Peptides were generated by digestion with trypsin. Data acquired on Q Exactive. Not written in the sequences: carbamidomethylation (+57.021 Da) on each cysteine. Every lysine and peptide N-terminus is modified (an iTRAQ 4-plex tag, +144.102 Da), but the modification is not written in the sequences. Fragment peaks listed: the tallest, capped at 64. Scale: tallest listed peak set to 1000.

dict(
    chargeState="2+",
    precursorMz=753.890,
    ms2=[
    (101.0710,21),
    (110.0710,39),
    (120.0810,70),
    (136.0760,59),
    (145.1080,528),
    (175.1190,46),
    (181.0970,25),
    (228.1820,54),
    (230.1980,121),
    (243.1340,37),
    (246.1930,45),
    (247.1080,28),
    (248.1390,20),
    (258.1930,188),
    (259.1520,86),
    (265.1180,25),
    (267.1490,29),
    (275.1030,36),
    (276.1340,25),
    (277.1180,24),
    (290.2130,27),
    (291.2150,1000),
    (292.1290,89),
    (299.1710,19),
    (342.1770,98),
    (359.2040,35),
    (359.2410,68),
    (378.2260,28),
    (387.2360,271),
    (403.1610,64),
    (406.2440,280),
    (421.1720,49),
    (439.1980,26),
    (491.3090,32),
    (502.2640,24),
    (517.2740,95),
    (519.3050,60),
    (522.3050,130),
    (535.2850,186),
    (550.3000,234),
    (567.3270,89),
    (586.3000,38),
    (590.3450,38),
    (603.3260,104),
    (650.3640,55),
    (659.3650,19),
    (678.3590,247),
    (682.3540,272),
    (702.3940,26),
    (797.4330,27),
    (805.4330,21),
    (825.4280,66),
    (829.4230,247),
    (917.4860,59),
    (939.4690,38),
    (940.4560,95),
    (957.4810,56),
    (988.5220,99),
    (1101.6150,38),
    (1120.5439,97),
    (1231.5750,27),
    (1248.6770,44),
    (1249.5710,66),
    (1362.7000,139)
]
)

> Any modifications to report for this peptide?
The answer is no.

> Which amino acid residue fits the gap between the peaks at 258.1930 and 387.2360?
They sit 129.0430 apart, and that matches glutamate (E) (residue mass 129.0426).

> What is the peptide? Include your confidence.
IEYQFFEDK 0.99

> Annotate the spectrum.
* 101.0710 = Imm-Q
* 120.0810 = Imm-F
* 136.0760 = Imm-Y
* 145.1080 = tag ion
* 230.1980 = a_1+
* 248.1390 = int(QF-CO)
* 258.1930 = b_1+
* 276.1340 = int(QF)
* 277.1180 = int(FE)
* 291.2150 = y_1+
* 292.1290 = int(YQ)
* 359.2410 = a_2+
* 387.2360 = b_2+
* 403.1610 = int(EYQ-H2O)
* 406.2440 = y_2+
* 421.1720 = int(EYQ)
* 439.1980 = int(YQF)
* 517.2740 = y_3-H2O+
* 522.3050 = a_3+
* 535.2850 = y_3+
* 550.3000 = b_3+
* 650.3640 = a_4+
* 678.3590 = b_4+
* 682.3540 = y_4+
* 797.4330 = a_5+
* 825.4280 = b_5+
* 829.4230 = y_5+
* 939.4690 = y_6-H2O+
* 940.4560 = y_6-NH3+
* 957.4810 = y_6+
* 1120.5439 = y_7+
* 1231.5750 = y_8-H2O+

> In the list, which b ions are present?
b1, b2, b3, b4 and b5.